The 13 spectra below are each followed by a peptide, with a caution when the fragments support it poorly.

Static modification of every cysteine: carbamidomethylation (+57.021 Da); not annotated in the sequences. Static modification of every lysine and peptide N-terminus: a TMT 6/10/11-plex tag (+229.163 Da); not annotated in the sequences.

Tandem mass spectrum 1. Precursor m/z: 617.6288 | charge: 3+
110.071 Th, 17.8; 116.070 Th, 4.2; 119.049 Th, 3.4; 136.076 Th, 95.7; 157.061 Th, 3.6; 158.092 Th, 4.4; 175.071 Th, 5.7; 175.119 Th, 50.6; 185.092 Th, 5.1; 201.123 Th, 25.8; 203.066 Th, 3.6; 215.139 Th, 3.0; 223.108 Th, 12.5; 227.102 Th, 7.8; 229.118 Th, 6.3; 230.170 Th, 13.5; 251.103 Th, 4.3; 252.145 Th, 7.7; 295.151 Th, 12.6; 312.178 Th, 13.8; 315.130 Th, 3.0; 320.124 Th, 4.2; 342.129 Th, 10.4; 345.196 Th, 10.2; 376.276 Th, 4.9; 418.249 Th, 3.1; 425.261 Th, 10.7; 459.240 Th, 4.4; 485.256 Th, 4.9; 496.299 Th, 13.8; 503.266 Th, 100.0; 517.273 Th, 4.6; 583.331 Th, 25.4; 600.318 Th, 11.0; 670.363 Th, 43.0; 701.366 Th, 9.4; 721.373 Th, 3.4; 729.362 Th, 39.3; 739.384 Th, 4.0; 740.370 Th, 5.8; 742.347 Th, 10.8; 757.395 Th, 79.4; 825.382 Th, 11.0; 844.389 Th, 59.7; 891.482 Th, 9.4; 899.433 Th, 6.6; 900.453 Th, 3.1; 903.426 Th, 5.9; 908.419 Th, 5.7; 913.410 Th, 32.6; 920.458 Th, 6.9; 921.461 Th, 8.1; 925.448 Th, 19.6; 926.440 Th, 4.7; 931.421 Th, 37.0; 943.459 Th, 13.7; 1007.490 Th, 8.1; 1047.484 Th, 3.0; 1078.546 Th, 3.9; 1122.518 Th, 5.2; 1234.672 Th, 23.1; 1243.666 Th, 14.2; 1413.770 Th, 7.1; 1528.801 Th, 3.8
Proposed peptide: DTGPEDSYSSSAIHR (very strong)
Calculated monoisotopic mass: 1849.8645 Da | Share of listed intensity explained: 77% | Species: Homo sapiens | Precursor neutral mass: 1849.865 Da
Ions assigned: 110.071 is imm H, 136.076 is imm Y, 157.061 is int SS-H2O, 158.092 is y1-NH3, 175.071 is int SS, 175.119 is y1, 203.066 is int DS, 223.108 is int SY-CO, 227.102 is int PE, 230.170 is cleaved tag, 251.103 is int SY, 295.151 is y2-NH3, 312.178 is y2, 342.129 is int PED, 345.196 is b1, 418.249 is a2, 425.261 is y3, 485.256 is b3-H2O, 496.299 is y4, 503.266 is b3, 583.331 is y5, 600.318 is b4, 670.363 is y6, 701.366 is a5, 729.362 is b5, 739.384 is y7-H2O, 740.370 is y7-NH3, 757.395 is y7, 844.389 is b6, 903.426 is y8-NH3, 913.410 is b7-H2O, 920.458 is y8, 931.421 is b7, 1007.490 is y9, 1122.518 is y10

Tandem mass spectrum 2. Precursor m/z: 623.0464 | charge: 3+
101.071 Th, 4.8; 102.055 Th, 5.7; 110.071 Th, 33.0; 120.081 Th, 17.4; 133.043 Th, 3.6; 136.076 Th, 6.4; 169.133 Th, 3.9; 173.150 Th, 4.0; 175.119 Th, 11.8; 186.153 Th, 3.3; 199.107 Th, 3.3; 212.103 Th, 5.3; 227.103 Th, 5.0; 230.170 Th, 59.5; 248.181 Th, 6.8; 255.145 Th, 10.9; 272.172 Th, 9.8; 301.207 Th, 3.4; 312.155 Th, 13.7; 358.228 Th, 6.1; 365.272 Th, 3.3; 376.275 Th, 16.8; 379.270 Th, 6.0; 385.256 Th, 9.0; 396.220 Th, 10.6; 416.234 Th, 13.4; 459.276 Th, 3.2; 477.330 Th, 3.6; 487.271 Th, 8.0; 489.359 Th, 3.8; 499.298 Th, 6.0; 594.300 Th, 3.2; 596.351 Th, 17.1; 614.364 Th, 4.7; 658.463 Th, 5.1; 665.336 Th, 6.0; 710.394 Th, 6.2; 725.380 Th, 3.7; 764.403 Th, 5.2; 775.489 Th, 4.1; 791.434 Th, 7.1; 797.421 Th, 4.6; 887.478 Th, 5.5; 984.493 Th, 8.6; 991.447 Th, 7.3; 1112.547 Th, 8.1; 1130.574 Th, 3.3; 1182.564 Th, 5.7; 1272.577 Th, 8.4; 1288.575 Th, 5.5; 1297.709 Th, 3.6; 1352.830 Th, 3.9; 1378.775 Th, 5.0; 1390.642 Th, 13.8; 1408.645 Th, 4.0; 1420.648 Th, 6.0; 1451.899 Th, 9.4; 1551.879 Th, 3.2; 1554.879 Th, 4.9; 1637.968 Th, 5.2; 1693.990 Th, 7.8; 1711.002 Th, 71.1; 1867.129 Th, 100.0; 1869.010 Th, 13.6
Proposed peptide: ADVGYKGTQLK (strong)
Calculated monoisotopic mass: 1866.1183 Da | Share of listed intensity explained: 34% | Species: Homo sapiens | Precursor neutral mass: 1866.117 Da
Ions assigned: 101.071 is imm Q, 136.076 is imm Y, 230.170 is cleaved tag, 301.207 is b1, 376.275 is y1, 416.234 is b2, 489.359 is y2, 775.489 is y5, 1352.830 is y8, 1378.775 is b9, 1451.899 is y9, 1867.129 is prec

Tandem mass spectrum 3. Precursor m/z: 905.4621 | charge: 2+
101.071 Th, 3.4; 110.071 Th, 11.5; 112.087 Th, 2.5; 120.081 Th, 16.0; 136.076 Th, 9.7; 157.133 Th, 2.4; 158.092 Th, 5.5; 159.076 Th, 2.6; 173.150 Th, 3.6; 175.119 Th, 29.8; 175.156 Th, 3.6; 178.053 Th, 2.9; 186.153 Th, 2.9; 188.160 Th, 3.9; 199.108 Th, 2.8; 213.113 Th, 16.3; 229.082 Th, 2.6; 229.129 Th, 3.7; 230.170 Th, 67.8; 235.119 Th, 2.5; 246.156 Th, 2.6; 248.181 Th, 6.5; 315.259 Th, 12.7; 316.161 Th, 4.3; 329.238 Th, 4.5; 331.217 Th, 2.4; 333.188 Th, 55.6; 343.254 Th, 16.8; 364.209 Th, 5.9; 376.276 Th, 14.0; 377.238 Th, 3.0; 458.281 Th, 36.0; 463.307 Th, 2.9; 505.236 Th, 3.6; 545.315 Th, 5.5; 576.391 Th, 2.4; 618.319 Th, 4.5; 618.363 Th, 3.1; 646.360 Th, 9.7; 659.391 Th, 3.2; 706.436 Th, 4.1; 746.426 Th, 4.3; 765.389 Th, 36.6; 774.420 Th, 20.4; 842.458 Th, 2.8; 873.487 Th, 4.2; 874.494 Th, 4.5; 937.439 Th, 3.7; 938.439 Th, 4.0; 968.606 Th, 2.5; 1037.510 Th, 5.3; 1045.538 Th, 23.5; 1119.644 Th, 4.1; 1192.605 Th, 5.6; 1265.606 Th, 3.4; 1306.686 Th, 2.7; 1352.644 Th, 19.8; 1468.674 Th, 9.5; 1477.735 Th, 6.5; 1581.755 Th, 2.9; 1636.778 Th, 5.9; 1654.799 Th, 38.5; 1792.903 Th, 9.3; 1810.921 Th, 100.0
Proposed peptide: LDSTQVGDFLGDSAR (very strong)
Calculated monoisotopic mass: 1808.9107 Da | Share of listed intensity explained: 59% | Species: Homo sapiens | Precursor neutral mass: 1808.910 Da
Ions assigned: 101.071 is imm Q, 112.087 is imm R-NH3, 120.081 is imm F, 158.092 is y1-NH3, 159.076 is int SA, 175.119 is y1, 229.129 is y2-NH3, 230.170 is cleaved tag, 246.156 is y2, 315.259 is a1, 316.161 is y3-NH3, 333.188 is y3, 343.254 is b1, 458.281 is b2, 505.236 is y5, 545.315 is b3, 618.319 is y6, 618.363 is a4, 646.360 is b4, 746.426 is a5, 765.389 is y7, 774.420 is b5, 873.487 is b6, 874.494 is b6 M+1, 937.439 is y9, 938.439 is y9 M+1, 1045.538 is b8, 1192.605 is b9, 1265.606 is y12, 1352.644 is y13, 1477.735 is b12

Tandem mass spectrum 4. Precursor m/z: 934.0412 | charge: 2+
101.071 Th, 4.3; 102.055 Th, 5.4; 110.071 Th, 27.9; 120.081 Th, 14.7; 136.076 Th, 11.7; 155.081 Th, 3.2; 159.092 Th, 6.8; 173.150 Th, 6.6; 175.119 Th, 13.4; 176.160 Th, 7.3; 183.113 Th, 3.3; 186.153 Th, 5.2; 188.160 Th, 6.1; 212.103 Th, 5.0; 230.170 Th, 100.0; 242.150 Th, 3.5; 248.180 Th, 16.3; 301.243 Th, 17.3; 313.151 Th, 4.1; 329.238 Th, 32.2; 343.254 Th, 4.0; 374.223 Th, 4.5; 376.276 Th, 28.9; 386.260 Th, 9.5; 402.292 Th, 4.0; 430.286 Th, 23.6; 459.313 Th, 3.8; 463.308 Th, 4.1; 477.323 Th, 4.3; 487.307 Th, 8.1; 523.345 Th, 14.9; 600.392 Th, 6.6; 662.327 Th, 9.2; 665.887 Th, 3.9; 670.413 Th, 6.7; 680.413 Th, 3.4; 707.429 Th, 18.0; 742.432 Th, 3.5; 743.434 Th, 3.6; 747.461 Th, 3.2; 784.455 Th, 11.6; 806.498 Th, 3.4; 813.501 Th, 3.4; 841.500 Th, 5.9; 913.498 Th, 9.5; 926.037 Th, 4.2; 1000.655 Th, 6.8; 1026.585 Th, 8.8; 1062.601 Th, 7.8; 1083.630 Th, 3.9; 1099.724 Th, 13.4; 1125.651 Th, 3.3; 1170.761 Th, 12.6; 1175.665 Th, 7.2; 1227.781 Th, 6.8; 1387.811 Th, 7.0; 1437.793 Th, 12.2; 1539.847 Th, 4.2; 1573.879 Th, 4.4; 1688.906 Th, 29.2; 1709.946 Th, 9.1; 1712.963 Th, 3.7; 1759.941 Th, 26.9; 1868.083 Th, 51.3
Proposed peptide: VTPNTVLENFFK (very strong)
Calculated monoisotopic mass: 1866.0657 Da | Share of listed intensity explained: 44% | Species: Homo sapiens | Precursor neutral mass: 1866.068 Da
Ions assigned: 102.055 is imm E, 120.081 is imm F, 230.170 is cleaved tag, 301.243 is a1, 313.151 is int TPN, 329.238 is b1, 376.276 is y1, 402.292 is a2, 430.286 is b2, 523.345 is y2, 670.413 is y3, 742.432 is b5, 784.455 is y4, 813.501 is a6, 841.500 is b6, 913.498 is y5, 1026.585 is y6, 1083.630 is b8, 1125.651 is y7, 1437.793 is y10

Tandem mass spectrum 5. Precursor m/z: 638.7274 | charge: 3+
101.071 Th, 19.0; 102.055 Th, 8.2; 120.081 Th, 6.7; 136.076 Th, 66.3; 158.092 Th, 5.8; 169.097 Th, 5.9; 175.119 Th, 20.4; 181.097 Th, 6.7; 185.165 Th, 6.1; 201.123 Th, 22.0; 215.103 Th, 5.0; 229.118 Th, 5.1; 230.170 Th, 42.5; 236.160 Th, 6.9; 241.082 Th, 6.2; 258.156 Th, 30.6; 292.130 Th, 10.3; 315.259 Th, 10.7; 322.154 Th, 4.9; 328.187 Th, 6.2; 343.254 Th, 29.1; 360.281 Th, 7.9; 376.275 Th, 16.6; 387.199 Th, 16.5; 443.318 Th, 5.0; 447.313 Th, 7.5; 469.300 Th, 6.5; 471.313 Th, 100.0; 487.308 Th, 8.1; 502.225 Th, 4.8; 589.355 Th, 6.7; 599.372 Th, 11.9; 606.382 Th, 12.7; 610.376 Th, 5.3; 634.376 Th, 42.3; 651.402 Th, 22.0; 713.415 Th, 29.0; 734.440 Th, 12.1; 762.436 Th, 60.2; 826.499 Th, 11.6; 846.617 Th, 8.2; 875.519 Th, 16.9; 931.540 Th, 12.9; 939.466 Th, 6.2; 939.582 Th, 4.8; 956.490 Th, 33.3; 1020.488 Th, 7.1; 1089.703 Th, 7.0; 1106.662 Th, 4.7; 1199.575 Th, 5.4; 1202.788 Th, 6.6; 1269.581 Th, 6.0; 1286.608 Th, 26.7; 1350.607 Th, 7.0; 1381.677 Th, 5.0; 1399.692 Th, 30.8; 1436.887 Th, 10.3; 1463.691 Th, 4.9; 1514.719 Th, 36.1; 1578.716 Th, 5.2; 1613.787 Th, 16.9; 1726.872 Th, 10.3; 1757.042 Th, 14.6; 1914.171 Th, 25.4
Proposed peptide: LDGKFSVVYAK (very strong)
Calculated monoisotopic mass: 1913.1595 Da | Share of listed intensity explained: 23% | Species: Homo sapiens | Precursor neutral mass: 1913.160 Da
Ions assigned: 120.081 is imm F, 136.076 is imm Y, 230.170 is cleaved tag, 315.259 is a1, 343.254 is b1, 376.275 is y1, 447.313 is y2, 487.308 is a3, 610.376 is y3, 734.440 is b9 2+, 1106.662 is b6, 1914.171 is prec

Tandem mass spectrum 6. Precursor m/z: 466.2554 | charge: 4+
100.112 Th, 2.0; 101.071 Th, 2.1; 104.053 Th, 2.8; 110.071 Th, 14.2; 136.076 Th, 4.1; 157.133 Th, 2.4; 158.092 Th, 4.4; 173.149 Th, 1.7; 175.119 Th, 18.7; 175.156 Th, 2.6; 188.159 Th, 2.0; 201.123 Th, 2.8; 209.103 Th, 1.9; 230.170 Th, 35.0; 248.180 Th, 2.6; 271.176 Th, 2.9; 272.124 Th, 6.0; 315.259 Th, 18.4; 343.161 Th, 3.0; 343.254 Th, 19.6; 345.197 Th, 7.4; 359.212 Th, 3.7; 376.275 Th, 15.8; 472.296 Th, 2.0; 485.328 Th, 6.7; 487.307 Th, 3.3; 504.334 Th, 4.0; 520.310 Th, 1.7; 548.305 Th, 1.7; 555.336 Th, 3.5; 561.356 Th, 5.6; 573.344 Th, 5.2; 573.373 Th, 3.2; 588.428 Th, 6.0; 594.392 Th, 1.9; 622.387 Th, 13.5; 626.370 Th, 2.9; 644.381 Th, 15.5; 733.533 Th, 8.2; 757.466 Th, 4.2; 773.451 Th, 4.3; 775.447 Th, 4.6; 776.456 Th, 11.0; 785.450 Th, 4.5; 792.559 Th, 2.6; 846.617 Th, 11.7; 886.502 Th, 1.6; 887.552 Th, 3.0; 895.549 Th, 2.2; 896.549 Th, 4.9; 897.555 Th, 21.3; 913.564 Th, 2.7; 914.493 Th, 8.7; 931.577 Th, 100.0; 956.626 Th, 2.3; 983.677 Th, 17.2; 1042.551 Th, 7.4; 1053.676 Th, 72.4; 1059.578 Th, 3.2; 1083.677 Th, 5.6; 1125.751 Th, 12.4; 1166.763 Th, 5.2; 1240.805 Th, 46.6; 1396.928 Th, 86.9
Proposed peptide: AIAHYEQQMGQK (strong)
Calculated monoisotopic mass: 1860.9922 Da | Share of listed intensity explained: 19% | Precursor neutral mass: 1860.992 Da
Ions assigned: 101.071 is imm Q, 104.053 is imm M, 110.071 is imm H, 136.076 is imm Y, 230.170 is cleaved tag, 376.275 is y1, 485.328 is b3, 487.307 is y2-NH3, 504.334 is y2, 561.356 is y3, 594.392 is a4, 622.387 is b4, 785.450 is b5, 886.502 is a6, 914.493 is b6, 1042.551 is b7

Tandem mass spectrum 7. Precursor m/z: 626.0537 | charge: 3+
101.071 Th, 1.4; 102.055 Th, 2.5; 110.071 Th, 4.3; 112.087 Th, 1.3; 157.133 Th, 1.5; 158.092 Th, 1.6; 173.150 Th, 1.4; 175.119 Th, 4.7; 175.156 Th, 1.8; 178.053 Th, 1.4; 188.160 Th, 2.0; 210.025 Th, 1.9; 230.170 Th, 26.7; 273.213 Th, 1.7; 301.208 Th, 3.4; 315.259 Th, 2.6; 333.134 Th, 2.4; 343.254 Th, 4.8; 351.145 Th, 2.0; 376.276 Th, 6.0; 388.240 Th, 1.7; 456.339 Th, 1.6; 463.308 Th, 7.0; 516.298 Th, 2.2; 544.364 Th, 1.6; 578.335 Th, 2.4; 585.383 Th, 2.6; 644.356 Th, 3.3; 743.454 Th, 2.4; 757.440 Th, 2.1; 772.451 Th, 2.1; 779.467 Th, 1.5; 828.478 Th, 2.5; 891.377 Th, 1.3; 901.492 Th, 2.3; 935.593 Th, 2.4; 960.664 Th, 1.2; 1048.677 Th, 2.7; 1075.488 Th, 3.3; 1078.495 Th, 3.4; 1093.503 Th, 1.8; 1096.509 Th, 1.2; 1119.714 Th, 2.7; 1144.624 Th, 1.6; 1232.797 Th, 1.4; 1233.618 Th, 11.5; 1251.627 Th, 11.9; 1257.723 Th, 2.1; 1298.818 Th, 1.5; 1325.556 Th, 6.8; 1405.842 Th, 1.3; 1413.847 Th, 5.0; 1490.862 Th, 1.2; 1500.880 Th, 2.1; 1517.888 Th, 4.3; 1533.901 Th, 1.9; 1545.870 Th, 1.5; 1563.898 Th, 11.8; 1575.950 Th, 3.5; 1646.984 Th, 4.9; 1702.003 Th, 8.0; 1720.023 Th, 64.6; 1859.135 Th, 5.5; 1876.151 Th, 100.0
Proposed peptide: ASQQLALKDSK (strong)
Calculated monoisotopic mass: 1875.1398 Da | Share of listed intensity explained: 48% | Species: Homo sapiens | Precursor neutral mass: 1875.139 Da
Ions assigned: 101.071 is imm Q, 230.170 is cleaved tag, 273.213 is a1, 301.208 is b1, 376.276 is y1, 388.240 is b2, 463.308 is y2, 516.298 is b3, 578.335 is y3, 644.356 is b4, 757.440 is b5, 779.467 is y10-H2O 2+, 828.478 is b6, 935.593 is y4, 1048.677 is y5, 1119.714 is y6, 1232.797 is y7, 1298.818 is b8, 1413.847 is b9, 1500.880 is b10, 1575.950 is y10, 1876.151 is prec

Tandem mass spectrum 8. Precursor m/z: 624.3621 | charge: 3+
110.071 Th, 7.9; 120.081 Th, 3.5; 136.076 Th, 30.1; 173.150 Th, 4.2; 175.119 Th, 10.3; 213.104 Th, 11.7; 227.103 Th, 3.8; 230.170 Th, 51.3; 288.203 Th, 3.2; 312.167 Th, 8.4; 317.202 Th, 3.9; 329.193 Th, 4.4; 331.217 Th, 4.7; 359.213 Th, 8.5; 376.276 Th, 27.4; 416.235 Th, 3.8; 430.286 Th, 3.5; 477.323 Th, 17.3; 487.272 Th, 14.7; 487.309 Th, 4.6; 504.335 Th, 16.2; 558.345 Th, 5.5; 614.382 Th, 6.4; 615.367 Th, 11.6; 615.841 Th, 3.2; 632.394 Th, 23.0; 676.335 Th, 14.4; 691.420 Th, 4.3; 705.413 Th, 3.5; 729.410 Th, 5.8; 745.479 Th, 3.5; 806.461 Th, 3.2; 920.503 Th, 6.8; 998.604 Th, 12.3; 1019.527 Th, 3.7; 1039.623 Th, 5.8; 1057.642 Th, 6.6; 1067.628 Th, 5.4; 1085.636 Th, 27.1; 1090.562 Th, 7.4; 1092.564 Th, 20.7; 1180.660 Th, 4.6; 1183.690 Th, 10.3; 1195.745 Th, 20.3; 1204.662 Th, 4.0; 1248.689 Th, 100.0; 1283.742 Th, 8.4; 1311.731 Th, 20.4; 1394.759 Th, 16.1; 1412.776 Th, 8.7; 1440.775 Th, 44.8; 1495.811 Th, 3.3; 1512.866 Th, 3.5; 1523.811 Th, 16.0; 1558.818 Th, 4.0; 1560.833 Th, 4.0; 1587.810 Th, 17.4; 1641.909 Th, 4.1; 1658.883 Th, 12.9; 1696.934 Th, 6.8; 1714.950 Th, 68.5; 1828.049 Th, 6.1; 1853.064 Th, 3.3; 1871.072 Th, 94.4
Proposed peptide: ETTDFKVDTK (strong)
Calculated monoisotopic mass: 1870.0656 Da | Share of listed intensity explained: 30% | Species: Homo sapiens | Precursor neutral mass: 1870.064 Da
Ions assigned: 120.081 is imm F, 230.170 is cleaved tag, 331.217 is a1, 359.213 is b1, 376.276 is y1, 477.323 is y2, 676.335 is b4, 691.420 is y4, 1180.660 is b6, 1195.745 is y6, 1394.759 is b8, 1495.811 is b9, 1512.866 is y9, 1871.072 is prec

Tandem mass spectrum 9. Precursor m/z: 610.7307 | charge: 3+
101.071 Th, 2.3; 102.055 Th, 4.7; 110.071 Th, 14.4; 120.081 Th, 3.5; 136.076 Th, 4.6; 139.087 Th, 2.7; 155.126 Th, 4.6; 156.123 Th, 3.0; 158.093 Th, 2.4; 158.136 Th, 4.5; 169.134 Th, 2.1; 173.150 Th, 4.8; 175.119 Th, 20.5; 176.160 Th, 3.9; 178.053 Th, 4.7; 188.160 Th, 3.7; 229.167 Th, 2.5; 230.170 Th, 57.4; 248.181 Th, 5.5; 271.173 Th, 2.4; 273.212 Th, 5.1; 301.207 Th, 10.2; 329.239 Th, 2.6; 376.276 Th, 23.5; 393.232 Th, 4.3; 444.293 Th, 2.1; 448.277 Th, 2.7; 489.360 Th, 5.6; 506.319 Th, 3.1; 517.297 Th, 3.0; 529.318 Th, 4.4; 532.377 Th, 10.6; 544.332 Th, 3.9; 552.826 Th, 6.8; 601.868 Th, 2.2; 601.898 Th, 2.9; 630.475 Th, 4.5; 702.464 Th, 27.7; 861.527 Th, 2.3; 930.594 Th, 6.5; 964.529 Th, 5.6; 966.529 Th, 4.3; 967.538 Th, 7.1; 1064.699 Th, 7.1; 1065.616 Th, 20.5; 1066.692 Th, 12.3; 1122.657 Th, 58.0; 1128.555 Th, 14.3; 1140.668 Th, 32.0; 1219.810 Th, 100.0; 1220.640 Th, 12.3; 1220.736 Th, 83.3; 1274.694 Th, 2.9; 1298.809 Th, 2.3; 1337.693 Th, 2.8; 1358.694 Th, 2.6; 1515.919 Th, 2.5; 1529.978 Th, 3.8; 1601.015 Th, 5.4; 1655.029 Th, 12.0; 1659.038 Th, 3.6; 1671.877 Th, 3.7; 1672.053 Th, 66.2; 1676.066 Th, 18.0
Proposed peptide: ALKEGVLEKR (strong)
Calculated monoisotopic mass: 1829.1707 Da | Share of listed intensity explained: 16% | Species: Homo sapiens | Precursor neutral mass: 1829.170 Da
Ions assigned: 102.055 is imm E, 158.093 is y1-NH3, 175.119 is y1, 230.170 is cleaved tag, 273.212 is a1, 301.207 is b1, 532.377 is y2, 930.594 is y6, 1298.809 is b8, 1529.978 is y9

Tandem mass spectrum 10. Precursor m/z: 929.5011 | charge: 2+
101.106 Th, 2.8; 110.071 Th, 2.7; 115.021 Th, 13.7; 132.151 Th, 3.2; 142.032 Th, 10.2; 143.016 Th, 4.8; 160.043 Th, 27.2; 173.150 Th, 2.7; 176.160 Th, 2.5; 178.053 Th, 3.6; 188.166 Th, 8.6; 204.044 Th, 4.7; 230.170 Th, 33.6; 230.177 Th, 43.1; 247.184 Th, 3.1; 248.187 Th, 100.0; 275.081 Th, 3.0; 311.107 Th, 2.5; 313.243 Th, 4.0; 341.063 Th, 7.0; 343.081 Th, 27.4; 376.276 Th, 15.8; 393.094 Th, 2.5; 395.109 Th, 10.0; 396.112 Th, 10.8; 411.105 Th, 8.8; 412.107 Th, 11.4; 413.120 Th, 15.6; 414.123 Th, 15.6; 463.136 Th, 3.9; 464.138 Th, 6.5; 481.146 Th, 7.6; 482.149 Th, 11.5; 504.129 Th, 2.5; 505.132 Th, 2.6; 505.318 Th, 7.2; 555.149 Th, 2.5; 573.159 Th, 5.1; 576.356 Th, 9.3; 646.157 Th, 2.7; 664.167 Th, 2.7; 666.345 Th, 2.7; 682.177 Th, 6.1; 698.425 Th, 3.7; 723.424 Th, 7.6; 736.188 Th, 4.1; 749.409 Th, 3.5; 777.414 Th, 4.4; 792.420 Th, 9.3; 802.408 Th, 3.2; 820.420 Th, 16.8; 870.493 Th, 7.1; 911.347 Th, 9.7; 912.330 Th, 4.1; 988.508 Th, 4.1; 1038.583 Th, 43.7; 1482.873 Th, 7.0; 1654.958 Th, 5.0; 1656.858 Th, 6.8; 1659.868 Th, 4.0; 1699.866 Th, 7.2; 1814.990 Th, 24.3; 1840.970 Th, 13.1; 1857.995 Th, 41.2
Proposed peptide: unidentified
Precursor neutral mass: 1856.988 Da

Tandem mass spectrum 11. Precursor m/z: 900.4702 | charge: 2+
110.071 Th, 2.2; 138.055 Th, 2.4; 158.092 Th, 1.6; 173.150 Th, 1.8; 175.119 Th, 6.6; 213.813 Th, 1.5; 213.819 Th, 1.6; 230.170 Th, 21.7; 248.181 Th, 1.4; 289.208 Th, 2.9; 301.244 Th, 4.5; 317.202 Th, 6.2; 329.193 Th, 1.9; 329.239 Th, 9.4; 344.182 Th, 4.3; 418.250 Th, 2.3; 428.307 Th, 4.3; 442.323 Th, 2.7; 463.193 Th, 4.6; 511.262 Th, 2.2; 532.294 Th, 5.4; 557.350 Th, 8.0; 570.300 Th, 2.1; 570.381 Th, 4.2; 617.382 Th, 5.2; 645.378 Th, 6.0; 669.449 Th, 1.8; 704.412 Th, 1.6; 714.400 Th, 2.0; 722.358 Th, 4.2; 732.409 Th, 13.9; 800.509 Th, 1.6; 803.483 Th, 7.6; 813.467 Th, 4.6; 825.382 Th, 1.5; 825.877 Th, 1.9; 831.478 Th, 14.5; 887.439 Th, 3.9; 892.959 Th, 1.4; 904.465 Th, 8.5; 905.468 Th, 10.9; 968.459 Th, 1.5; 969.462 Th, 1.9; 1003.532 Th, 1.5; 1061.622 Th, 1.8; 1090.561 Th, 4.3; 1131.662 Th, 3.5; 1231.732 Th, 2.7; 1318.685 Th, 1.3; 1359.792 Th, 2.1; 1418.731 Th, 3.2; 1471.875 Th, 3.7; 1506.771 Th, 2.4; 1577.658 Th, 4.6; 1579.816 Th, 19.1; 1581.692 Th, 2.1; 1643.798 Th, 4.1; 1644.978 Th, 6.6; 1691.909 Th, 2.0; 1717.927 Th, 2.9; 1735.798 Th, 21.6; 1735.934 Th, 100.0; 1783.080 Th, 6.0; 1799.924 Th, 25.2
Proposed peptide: unidentified
Precursor neutral mass: 1798.926 Da

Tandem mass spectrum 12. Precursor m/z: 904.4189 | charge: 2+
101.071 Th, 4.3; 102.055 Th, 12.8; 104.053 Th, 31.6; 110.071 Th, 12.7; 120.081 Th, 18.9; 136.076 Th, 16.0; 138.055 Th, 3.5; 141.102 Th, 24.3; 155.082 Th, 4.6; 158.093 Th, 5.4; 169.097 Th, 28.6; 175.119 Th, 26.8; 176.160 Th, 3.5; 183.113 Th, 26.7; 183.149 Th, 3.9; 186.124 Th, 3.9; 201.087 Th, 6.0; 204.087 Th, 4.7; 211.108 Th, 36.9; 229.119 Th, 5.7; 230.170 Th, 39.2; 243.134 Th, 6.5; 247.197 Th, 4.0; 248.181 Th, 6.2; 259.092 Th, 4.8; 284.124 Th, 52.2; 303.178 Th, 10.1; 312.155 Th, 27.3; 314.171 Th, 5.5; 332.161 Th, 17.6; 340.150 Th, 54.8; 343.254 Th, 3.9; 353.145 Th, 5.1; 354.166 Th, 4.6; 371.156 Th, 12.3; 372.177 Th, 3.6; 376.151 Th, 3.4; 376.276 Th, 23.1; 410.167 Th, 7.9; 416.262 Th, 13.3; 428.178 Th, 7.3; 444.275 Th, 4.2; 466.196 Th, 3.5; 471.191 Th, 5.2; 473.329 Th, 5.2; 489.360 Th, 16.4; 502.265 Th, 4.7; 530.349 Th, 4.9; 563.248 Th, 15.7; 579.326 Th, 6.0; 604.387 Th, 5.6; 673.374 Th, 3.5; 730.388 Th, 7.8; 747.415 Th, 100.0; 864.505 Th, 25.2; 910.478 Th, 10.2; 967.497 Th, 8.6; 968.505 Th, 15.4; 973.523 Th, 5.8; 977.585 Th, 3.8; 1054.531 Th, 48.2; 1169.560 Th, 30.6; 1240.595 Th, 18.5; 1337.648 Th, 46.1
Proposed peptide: no peptide assigned
Precursor neutral mass: 1806.823 Da

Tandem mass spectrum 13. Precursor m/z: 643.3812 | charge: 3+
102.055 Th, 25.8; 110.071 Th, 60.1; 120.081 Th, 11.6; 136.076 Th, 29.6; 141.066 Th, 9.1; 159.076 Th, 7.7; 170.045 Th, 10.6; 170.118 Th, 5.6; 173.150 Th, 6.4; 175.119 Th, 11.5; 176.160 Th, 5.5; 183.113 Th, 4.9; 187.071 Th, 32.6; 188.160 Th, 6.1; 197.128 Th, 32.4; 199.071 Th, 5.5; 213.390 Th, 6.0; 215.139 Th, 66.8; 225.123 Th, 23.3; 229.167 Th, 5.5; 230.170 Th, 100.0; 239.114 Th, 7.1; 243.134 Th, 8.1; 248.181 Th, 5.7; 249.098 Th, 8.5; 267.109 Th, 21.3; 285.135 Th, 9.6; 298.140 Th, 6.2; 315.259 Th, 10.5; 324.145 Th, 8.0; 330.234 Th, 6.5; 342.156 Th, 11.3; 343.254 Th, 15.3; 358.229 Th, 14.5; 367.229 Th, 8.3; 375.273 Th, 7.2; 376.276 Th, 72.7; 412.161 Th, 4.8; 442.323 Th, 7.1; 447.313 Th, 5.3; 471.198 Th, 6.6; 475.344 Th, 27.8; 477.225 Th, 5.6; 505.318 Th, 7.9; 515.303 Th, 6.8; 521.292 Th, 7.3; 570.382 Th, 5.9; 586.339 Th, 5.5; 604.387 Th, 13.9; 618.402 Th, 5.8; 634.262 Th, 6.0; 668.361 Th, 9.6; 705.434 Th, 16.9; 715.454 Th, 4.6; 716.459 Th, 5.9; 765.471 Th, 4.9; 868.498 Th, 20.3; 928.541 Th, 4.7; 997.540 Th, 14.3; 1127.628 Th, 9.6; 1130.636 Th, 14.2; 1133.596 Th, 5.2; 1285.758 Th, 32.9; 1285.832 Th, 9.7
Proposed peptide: unknown
Precursor neutral mass: 1927.122 Da

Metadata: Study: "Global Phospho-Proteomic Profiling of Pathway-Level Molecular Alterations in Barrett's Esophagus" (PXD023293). The sample was prepared from Homo sapiens. The protein sample was treated with trypsin for digestion. The instrument used was Q Exactive HF-X. Processing: isotope clusters collapsed and converted to charge 1; other peaks left as measured.